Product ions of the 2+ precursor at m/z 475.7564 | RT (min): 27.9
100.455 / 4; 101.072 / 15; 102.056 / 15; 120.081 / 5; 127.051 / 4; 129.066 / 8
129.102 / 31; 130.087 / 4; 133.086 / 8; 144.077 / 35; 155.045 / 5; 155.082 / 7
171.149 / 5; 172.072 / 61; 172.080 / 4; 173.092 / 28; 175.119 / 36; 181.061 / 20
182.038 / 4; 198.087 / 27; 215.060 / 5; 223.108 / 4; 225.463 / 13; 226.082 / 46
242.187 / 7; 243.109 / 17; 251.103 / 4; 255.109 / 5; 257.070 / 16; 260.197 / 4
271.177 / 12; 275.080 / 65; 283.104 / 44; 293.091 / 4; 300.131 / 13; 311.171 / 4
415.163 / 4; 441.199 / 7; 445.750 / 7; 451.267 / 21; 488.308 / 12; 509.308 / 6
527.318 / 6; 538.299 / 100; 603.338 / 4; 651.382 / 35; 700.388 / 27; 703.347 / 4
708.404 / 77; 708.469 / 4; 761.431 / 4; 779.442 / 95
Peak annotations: 175.119 y1 +R | 451.267 y3 +YI | 538.299 y4 +S | 651.382 y5 +L | 708.404 y6 +G | 779.442 y7 +A | 172.072 b1 +(+43.01)-Q | 243.109 b2 +A | 300.131 b3 +G | 271.177 y2-NH3 | 761.431 y7-H2O | 226.082 b2-NH3 | 283.104 b3-NH3 | 144.077 a1 | 129.066 internal AG | 223.108 internal SY-CO | 251.103 internal SY | 101.072 immonium Q
Call: (+43.01)-QAGLSYIR - fair, 75%
Measured neutral mass: 949.498 Da

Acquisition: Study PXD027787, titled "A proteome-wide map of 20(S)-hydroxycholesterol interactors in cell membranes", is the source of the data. Species of origin: Mus musculus. Conditions of this sample: strain: NIH3T3; material: cell lysate; extract: biotinylated 20(S)-hydroxycholesterol probe pulldown. The protease used was trypsin. Spectra were acquired by HCD fragmentation.